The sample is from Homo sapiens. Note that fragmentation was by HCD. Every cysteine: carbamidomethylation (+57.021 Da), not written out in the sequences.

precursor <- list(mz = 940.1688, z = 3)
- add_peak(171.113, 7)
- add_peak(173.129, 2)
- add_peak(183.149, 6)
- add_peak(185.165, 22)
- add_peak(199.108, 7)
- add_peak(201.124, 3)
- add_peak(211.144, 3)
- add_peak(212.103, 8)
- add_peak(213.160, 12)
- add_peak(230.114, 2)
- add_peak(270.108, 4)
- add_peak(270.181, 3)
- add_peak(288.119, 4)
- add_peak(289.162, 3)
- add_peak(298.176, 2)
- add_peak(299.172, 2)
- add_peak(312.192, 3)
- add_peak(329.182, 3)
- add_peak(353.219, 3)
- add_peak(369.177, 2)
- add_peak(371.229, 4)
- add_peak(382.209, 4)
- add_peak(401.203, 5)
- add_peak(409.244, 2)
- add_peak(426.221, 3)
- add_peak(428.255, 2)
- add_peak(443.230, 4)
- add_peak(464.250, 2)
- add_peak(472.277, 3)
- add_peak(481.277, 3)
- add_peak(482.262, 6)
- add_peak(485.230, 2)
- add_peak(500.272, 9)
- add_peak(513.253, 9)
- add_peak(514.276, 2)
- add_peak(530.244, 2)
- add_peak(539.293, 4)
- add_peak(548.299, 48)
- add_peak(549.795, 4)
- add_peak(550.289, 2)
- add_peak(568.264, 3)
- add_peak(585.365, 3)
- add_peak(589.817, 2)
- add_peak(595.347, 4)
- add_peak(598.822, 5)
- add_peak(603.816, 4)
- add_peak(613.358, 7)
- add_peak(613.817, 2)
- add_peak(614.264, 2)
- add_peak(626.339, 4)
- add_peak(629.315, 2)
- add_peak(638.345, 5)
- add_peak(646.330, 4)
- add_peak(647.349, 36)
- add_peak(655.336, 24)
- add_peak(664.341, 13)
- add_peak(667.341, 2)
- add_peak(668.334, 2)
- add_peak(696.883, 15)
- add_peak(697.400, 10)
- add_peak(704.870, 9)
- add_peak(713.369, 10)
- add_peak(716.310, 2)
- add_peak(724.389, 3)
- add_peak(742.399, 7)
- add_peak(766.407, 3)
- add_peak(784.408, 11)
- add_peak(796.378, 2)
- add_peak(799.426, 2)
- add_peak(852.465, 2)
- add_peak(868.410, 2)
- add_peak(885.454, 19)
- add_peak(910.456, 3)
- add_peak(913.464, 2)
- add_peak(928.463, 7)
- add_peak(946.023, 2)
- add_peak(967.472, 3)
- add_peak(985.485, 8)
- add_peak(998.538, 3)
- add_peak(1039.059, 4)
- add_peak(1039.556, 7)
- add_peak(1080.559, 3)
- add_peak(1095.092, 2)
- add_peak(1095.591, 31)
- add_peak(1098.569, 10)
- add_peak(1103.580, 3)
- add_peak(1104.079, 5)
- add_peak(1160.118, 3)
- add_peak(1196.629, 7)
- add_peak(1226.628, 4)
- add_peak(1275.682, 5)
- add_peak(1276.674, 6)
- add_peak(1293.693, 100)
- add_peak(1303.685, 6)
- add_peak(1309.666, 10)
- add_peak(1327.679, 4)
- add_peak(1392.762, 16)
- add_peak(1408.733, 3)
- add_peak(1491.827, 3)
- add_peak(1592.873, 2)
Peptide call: LVGTEIEGEGLQTVVPTPITASLSHNR, very high
Elemental formula: C122H204N34O42
Calculated monoisotopic mass: 2817.4872 Da
Precursor mass error: -0.9 ppm
Explained intensity: 83%
From protein: tRNA-splicing endonuclease subunit Sen15 (TSEN15, Q8WW01)
Position in protein: 92-118
Identified fragments: y12 (1293.693), y10++ (548.299), y12++ (647.349), y10 (1095.591), a2 (185.165), y8 (885.454), y13 (1392.762), y13++ (696.883), b2 (213.160), y7 (784.408), b13-H2O (1309.666), b11 (1098.569), y6 (713.369), b5 (500.272), y4 (513.253), b10 (985.485), internal-QT-H2O (212.103), b6 (613.358), y20++ isotope (1039.556), b7 (742.399), internal-PT (199.108), y11 (1196.629), b9 (928.463), internal-GL (171.113), b5-H2O (482.262), internal-PI-CO (183.149), y25++ (1303.685), y12-NH3 (1276.674), y21++ isotope (1104.079), y12-H2O (1275.682), y11++ (598.822), internal-GTEI (401.203), y12-H2O++ (638.345), b12 (1226.628), internal-GTE-H2O (270.108), y20++ (1039.059), y5 (626.339), b6-H2O (595.347), b13 (1327.679), internal-GTE (288.119), y8++ (443.230), b4 (371.229), y10-H2O++ (539.293), y3 (426.221), y21++ (1103.580), b9-H2O (910.456), b11-H2O (1080.559), internal-TV (201.124), internal-PI (211.144), y9 (998.538), b10-H2O (967.472), y2 (289.162), b3 (270.181), b7-H2O (724.389), internal-QTV (329.182), internal-TPI (312.192), a6 (585.365), b14-H2O (1408.733), y22++ (1160.118), y14 (1491.827), b4-H2O (353.219), a5 (472.277), internal-TV-CO (173.129), internal-PTPI (409.244), b8 (799.426), internal-VPT (298.176), internal-QT (230.114), y18++ (946.023), internal-GLQ (299.172), y16-NH3++ (852.465), y15 (1592.873), y11-H2O++ (589.817)